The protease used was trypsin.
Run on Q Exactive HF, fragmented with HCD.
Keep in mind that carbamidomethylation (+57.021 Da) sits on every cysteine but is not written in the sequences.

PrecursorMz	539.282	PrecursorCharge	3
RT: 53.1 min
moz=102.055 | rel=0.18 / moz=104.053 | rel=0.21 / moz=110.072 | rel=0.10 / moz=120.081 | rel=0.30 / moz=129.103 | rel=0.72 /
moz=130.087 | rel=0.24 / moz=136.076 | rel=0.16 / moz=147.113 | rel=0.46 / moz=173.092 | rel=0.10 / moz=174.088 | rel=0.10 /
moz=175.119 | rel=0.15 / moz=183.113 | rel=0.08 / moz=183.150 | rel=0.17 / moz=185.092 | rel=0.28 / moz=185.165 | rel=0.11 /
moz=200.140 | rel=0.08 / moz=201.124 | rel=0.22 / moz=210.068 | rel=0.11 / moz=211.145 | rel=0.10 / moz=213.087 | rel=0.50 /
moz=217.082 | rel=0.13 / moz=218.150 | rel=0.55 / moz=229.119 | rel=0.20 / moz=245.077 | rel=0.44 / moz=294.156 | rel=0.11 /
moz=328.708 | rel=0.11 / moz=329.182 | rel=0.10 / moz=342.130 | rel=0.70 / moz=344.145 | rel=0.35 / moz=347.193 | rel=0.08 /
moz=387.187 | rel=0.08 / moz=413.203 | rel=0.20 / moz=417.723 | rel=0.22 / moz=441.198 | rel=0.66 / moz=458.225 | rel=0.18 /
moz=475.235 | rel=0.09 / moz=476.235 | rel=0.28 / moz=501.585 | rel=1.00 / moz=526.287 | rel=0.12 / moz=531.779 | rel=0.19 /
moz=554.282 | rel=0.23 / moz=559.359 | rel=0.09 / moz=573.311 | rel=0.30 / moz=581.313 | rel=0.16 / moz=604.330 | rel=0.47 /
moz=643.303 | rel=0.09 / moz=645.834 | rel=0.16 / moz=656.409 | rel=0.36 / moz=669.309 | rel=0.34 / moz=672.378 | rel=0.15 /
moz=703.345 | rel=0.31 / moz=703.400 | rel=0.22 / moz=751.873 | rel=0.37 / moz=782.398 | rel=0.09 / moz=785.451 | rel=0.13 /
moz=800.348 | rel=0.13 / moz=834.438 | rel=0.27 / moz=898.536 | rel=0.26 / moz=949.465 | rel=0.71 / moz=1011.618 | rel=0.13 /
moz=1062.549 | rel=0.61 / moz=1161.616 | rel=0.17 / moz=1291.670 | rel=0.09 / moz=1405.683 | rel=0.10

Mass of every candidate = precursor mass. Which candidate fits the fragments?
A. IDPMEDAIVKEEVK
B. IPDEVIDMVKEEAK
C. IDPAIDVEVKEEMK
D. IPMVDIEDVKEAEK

Option B: IPDEVIDMVKEEAK. b and y ion matches: 4 for A, 21 for B, 4 for C and 9 for D.

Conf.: 0.99
Matched peaks: {"102.055": "imm(E)", "104.053": "imm(M)", "129.103": "y_1-H2O", "130.087": "y_1-NH3", "147.113": "y_1", "183.150": "a_2", "185.092": "int(PD-CO)", "200.140": "y_2-H2O", "201.124": "y_2-NH3", "211.145": "b_2", "213.087": "int(PD)", "217.082": "int(DE-CO)", "218.150": "y_2", "229.119": "int(EV)", "245.077": "int(DE)", "294.156": "y_5-NH3^2", "329.182": "y_3-H2O", "342.130": "int(PDE)", "344.145": "int(DEV)", "347.193": "y_3", "387.187": "int(KEE)", "417.723": "y_7^2", "441.198": "int(PDEV)", "458.225": "y_4-H2O", "475.235": "y_8^2", "476.235": "y_4", "501.585": "y_13^3", "526.287": "a_5", "531.779": "y_9^2", "554.282": "b_5", "581.313": "y_10^2", "604.330": "y_5", "645.834": "y_11^2", "669.309": "int(PDEVID)", "703.345": "y_12^2", "703.400": "y_6", "751.873": "y_13^2", "782.398": "b_7", "834.438": "y_7", "949.465": "y_8", "1062.549": "y_9", "1161.616": "y_10", "1405.683": "y_12"}